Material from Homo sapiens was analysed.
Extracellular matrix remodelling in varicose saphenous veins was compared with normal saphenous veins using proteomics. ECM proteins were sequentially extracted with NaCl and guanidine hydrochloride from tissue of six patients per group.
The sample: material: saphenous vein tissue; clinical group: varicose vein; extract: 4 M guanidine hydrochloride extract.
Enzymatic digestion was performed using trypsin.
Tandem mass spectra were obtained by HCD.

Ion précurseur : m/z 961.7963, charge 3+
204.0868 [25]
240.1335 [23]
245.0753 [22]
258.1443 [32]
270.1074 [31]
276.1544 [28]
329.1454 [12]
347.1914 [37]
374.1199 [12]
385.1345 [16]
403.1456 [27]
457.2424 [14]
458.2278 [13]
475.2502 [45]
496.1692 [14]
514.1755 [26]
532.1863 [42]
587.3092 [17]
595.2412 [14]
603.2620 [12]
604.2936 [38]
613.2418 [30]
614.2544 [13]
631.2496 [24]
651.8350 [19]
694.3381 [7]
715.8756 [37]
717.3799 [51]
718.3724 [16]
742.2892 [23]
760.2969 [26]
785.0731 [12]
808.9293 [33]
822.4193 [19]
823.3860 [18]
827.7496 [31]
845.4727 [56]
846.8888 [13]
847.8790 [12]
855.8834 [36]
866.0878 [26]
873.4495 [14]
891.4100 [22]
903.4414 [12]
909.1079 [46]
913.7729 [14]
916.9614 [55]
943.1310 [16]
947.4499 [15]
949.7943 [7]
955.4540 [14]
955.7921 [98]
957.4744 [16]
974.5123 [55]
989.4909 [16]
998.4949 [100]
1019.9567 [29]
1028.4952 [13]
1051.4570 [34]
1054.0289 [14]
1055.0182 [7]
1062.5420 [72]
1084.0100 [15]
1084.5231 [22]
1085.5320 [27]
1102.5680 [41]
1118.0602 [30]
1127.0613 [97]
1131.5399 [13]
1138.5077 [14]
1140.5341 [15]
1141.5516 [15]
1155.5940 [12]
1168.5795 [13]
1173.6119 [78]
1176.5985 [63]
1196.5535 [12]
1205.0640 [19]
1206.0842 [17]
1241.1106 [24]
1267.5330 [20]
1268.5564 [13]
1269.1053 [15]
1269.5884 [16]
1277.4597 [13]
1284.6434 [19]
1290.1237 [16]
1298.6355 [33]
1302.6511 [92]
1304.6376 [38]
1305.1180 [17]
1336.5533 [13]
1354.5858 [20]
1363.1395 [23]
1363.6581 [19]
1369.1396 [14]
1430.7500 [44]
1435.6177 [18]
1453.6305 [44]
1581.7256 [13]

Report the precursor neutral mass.
2882.367 Da; that is (m/z − 1.00728) times 3.

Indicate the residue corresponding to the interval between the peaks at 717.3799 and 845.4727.
The interval measures 128.0928 and matches lysine (K), residue mass 128.0950.

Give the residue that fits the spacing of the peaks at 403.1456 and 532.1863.
Delta = 129.0407; match: glutamate (E) (residue mass 129.0426).

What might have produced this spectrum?
GTEDEVEKYSESVKEAQEKLEQAEK
Est. probability: 99%
Competing matches: none close

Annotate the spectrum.
245.0753	ED internal
258.1443	y2-18
270.1074	b3-18
276.1544	y2
329.1454	EAQ internal
347.1914	y3
374.1199	EDE internal
385.1345	b4-18
403.1456	b4
457.2424	y4-18
458.2278	y4-17
475.2502	y4
514.1755	b5-18
532.1863	b5
587.3092	y10^2
603.2620	a6
604.2936	y5
613.2418	b6-18
631.2496	b6
651.8350	y11^2
715.8756	y12^2
717.3799	y6
742.2892	b7-18
760.2969	b7
808.9293	y14^2
845.4727	y7
846.8888	b15-18^2
855.8834	b15^2
866.0878	y22^3
873.4495	y15^2
891.4100	b16^2
909.1079	y23^3
916.9614	y16^2
955.7921	precursor-18^3
957.4744	y8-17
974.5123	y8
989.4909	y17-18^2
998.4949	y17^2
1019.9567	b18^2
1051.4570	b9
1054.0289	y18-17^2
1062.5420	y18^2
1084.0100	b19^2
1085.5320	y9-17
1102.5680	y9
1118.0602	y19-18^2
1127.0613	y19^2
1131.5399	b20-18^2
1140.5341	b20^2
1155.5940	y10-18
1173.6119	y10
1176.5985	y20^2
1196.5535	b21-17^2
1205.0640	b21^2
1241.1106	y21^2
1267.5330	b11
1269.1053	b22^2
1284.6434	y11-18
1290.1237	y22-17^2
1298.6355	y22^2
1302.6511	y11
1336.5533	b12-18
1363.1395	y23^2
1369.1396	b24^2
1430.7500	y12
1435.6177	b13-18
1453.6305	b13
1581.7256	b14